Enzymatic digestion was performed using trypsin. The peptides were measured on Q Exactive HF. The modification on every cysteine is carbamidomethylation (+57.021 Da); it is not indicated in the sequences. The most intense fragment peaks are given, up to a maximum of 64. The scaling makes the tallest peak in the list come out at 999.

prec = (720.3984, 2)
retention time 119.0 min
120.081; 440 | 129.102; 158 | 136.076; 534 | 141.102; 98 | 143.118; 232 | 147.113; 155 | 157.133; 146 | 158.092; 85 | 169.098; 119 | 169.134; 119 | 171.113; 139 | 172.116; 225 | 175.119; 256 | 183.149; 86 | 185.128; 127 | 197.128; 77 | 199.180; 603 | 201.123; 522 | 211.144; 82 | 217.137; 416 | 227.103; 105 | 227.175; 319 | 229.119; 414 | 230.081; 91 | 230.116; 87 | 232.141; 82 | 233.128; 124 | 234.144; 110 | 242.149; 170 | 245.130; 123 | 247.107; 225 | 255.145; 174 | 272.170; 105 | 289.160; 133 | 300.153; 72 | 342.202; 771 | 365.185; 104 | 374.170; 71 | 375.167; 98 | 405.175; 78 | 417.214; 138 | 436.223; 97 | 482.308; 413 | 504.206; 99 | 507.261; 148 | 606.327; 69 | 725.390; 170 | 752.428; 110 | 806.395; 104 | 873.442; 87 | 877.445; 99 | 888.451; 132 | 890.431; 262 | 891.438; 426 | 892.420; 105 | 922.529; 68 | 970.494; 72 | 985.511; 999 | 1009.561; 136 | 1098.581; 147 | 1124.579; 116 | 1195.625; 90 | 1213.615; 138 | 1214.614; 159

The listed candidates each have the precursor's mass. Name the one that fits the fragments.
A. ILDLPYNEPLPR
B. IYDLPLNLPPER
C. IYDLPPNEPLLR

Best fit: A

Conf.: secure
Identified fragments: y1 175.119, y2 272.170, y4 482.308, y6 725.390, y7 888.451, y8 985.511, y9 1098.581, y10 1213.615, b2 227.175, b3 342.202, y1-NH3 158.092, y2-NH3 255.145, y7-NH3++ 436.223, y10-H2O 1195.625, a2 199.180, internal LP-CO 183.149, internal LD-CO 201.123, internal LP 211.144, internal EP 227.103, internal LD 229.119, internal PYN 375.167, internal PYNE 504.206, Y immonium 136.076, y10 isotope 1214.614